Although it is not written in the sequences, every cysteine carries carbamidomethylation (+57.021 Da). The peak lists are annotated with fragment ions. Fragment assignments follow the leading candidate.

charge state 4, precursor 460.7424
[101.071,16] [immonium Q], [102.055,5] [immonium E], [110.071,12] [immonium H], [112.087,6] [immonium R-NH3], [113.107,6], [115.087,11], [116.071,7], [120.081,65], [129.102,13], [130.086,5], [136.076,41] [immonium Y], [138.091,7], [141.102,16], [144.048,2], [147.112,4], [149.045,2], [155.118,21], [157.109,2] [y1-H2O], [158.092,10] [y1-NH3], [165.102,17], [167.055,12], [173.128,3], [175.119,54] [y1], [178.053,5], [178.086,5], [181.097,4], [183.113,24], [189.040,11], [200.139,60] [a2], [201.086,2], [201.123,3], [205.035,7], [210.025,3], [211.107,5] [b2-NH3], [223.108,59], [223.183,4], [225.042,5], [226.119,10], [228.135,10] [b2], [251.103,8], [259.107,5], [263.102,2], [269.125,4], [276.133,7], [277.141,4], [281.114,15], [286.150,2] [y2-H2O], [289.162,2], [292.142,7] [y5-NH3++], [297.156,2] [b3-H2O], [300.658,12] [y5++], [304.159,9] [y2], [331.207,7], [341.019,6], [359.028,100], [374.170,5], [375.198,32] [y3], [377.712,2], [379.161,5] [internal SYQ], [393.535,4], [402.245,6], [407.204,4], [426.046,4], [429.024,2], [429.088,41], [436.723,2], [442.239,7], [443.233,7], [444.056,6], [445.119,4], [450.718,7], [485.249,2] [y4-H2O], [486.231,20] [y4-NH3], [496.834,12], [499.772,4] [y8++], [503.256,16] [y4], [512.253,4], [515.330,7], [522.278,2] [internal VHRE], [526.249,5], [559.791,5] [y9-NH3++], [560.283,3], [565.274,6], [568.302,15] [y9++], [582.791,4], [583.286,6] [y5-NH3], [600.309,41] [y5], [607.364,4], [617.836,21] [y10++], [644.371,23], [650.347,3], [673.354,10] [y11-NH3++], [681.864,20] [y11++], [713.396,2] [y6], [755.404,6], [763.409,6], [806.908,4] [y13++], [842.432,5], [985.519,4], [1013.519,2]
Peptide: NLSYQVHREIPQAER - 0.99
Bond coverage: 11 of 14 | Protein's organism: Homo sapiens | Precursor neutral mass: 1838.940 Da | Residues the ladder does not order: N1-L2, S3-Y4, R8-E9

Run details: The origin of the sample is Homo sapiens. Experimental condition: material: colon tissue; method: LC-MS/MS, Q Exactive HF. The protease used was trypsin. Fragmentation type: HCD.